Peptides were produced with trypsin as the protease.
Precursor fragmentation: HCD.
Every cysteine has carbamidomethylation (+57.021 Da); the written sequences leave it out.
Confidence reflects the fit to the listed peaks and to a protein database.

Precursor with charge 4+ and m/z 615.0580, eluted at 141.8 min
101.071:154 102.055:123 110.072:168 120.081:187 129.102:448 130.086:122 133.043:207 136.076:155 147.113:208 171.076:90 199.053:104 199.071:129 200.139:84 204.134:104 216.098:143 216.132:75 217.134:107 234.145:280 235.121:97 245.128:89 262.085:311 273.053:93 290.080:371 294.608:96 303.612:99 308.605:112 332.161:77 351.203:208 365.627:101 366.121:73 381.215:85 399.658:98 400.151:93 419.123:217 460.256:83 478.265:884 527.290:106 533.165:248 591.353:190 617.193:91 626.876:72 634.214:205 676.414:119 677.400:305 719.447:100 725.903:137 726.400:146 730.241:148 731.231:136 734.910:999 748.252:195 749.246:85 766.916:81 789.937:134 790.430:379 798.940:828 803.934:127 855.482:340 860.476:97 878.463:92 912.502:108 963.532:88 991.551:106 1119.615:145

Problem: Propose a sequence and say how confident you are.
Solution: CEENTNLQDTTRYLKLPFSK
Match confidence: very high, 99%
Competing matches: none

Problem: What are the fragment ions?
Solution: 147.113: y1, 234.145: y2, 381.215: y3, 478.265: y4, 591.353: y5, 719.447: y6, 626.876: y10++, 677.400: y11++, 734.910: y12++, 798.940: y13++, 855.482: y14++, 912.502: y15++, 290.080: b2, 419.123: b3, 533.165: b4, 634.214: b5, 748.252: b6, 129.102: y1-H2O, 130.086: y1-NH3, 216.132: y2-H2O, 460.256: y4-H2O, 725.903: y12-H2O++, 726.400: y12-NH3++, 789.937: y13-H2O++, 790.430: y13-NH3++, 730.241: b6-H2O, 731.231: b6-NH3, 133.043: a1, 262.085: a2, 216.098: int(NT), 217.134: int(PF-CO), 245.128: int(PF), 332.161: int(PFS), 101.071: imm Q, 102.055: imm E, 120.081: imm F, 136.076: imm Y